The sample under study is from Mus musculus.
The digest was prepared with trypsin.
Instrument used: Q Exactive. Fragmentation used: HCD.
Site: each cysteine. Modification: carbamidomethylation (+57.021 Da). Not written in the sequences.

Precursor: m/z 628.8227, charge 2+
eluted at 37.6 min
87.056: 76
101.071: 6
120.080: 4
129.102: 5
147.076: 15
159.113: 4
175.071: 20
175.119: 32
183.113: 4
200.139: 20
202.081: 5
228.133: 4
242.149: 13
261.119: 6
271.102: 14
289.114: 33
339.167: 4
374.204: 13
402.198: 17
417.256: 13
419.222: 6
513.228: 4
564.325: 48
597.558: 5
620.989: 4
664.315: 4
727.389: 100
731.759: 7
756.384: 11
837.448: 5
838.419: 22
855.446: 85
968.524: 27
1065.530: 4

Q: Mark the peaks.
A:
- 87.06: imm N
- 101.07: imm Q
- 120.08: imm F
- 147.08: a2
- 175.07: b2
- 175.12: y1
- 200.14: int NL-CO
- 202.08: int SN
- 228.13: int NL
- 242.15: int LQ
- 261.12: a3
- 271.10: b3-H2O
- 289.11: b3
- 374.20: a4
- 402.20: b4
- 417.26: y2
- 513.23: b5-NH3
- 564.33: y3
- 727.39: y4
- 838.42: y5-NH3
- 855.45: y5
- 968.52: y6

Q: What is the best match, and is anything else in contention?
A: SSNLQYFK[GG]R, probability 0.99

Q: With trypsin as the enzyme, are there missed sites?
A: It has none.

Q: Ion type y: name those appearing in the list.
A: y1, y2, y3, y4, y5 and y6.